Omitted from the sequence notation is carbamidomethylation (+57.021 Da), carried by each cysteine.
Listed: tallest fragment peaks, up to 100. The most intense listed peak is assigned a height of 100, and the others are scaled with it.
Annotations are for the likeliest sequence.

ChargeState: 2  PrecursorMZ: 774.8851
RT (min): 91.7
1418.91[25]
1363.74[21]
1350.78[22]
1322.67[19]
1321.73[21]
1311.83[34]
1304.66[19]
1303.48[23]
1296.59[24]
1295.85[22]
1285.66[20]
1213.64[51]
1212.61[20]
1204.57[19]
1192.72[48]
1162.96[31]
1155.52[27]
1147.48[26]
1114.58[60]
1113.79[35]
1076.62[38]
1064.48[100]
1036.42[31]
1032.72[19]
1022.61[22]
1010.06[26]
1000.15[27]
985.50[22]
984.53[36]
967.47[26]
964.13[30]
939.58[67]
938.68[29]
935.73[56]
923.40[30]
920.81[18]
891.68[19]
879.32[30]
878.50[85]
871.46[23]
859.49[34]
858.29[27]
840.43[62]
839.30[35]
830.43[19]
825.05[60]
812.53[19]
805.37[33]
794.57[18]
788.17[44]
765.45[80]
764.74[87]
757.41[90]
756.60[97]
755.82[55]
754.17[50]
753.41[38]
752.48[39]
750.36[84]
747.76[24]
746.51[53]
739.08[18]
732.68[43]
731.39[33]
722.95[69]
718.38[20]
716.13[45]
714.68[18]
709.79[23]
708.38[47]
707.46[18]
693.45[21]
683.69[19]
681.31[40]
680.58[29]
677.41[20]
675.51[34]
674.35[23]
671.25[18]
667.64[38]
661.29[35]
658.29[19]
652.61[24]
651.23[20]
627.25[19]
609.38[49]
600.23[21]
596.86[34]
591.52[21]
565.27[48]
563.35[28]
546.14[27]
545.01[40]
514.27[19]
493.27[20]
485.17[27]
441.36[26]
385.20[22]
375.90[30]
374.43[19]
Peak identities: [(565.27, "y5"), (693.45, "y6"), (750.36, "y7"), (375.90, "y7^2"), (878.50, "y8"), (1064.48, "y9"), (1192.72, "y10"), (596.86, "y10^2"), (1321.73, "y11"), (661.29, "y11^2"), (485.17, "b4"), (671.25, "b5"), (984.53, "b8"), (1147.48, "b9"), (1204.57, "b10"), (385.20, "y4-NH3"), (967.47, "b8-NH3"), (879.32, "y8 13C"), (985.50, "b8 13C"), (1322.67, "y11 13C")]
Interpretation: NLEQWQGQYGGLR
Reliability: 99%
Elemental formula: C68H101N21O21; Error: +4.9 ppm; Intensity explained: 22%; Backbone bonds with an ion: 9 of 12; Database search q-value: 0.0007; Protein match: Laminin subunit alpha-5 (LAMA5, A0A8C0Z4K3); Residues: 2530-2542

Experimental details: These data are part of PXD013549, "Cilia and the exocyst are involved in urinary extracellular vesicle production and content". Sampled organism(s): Canis lupus familiaris. Sample details: strain: MDCK; material: extracellular vesicles from conditioned medium; medium: MEM with 5% exosome-depleted FBS; extract: ultracentrifugation pellet, tryptic digest. Digestion: trypsin. The peptides were measured on LTQ Orbitrap Elite. Low-resolution MS/MS; allow 0.5 m/z on fragment masses.